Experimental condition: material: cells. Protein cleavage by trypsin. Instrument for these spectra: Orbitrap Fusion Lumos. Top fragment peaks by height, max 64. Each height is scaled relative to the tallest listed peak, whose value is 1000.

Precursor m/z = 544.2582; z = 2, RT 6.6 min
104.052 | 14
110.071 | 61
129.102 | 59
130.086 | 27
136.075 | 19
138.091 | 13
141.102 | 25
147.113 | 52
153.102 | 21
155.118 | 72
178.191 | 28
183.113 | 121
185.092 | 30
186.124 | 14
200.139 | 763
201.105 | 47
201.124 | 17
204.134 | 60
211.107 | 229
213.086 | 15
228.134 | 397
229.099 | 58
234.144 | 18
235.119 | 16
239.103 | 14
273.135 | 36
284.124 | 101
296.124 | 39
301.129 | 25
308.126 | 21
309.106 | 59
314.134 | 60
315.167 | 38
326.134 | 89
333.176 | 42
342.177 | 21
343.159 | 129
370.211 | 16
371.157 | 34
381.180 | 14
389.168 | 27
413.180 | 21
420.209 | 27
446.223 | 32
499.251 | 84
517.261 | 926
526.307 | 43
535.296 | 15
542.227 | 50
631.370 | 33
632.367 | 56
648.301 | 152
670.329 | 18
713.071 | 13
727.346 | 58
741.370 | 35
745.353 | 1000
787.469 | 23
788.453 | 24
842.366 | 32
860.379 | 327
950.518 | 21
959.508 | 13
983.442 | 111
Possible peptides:
* NLDPMPSEGK: 0.99
PTMs: none | Monoisotopic mass: 1086.5016 Da | Matched intensity: 80% | Bond coverage: 8 of 9
Explained peaks: 745.353 [y7]; 517.261 [y5]; 200.139 [a2]; 228.134 [b2]; 860.379 [y8]; 211.107 [b2-NH3]; 648.301 [y6]; 343.159 [b3]; 326.134 [b3-NH3]; 499.251 [y5-H2O]; 314.134 [int(PSE)]; 204.134 [y2]; 129.102 [y1-H2O]; 727.346 [y7-H2O]; 229.099 [int(PM)]; 147.113 [y1]; 542.227 [int(PMPSE)]; 201.105 [int(PM-CO)]; 333.176 [y3]; 296.124 [int(PSE-H2O)]; 315.167 [a3]; 371.157 [int(PSEG)]; 842.366 [y8-H2O]; 185.092 [int(PS)]; 130.086 [y1-NH3]; 420.209 [y4]; 213.086 [int(DP)]; 104.052 [Imm-M]; 186.124 [y2-H2O]